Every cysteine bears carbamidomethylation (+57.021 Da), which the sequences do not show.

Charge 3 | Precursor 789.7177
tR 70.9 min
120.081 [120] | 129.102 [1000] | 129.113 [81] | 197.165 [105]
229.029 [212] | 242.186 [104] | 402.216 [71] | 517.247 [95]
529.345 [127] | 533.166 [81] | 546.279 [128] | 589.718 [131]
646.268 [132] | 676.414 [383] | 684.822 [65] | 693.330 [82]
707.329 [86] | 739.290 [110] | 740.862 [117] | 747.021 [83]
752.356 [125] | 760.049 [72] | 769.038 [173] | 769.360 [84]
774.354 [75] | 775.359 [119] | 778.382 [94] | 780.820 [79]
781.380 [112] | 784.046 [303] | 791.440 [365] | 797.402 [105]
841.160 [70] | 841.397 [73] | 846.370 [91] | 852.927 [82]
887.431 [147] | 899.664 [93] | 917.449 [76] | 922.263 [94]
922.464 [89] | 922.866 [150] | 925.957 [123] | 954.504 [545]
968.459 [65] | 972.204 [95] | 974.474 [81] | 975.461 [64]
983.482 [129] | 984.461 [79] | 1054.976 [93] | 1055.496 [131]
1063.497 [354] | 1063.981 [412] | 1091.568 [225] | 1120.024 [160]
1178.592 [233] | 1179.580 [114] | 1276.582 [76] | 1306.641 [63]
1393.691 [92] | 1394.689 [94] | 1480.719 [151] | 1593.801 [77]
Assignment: KLCDEQLSSQSHYDFGLRAL - 99%
Formula: C102H159N29O34S | Theoretical neutral mass: 2366.1325 Da | Explained intensity: 55% | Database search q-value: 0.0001 | Protein match: Cytoplasmic dynein 1 heavy chain 1 (DYNC1H1, Q14204) | Position in protein: 2074-2093 | Observed mass: 2366.131 Da | Stretches of unproven order: E5-Q6, G16-L20
Matched peaks: 120.081 (F immonium), 129.113 (R immonium), 242.186 (b2), 402.216 (b3), 517.247 (b4), 529.345 (y5), 533.166 (internal-CDEQ), 546.279 (y9++), 676.414 (y6), 707.329 (b12++), 740.862 (y13++), 747.021 (y19+++), 774.354 (b6), 784.046 (p-NH3+++), 791.440 (y7), 797.402 (y14++), 846.370 (b14++), 852.927 (y15-NH3++), 887.431 (b7), 917.449 (y16-NH3++), 925.957 (y16++), 954.504 (y8), 974.474 (b8), 983.482 (y17++), 1054.976 (y18-NH3++), 1063.497 (y18++), 1091.568 (y9), 1120.024 (y19++), 1178.592 (y10), 1276.582 (b11), 1306.641 (y11), 1393.691 (y12), 1394.689 (y12 isotope), 1480.719 (y13), 1593.801 (y14)

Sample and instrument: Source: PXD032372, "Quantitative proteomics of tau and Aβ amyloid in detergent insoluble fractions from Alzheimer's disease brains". Derived from Homo sapiens. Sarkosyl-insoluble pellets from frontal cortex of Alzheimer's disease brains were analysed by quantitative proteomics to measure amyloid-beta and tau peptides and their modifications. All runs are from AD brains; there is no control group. Recorded for this sample: material: frontal cortex; clinical group: Alzheimer's disease. Protease used: Lys-N. MS2 spectra: HCD, acquired on Orbitrap Eclipse.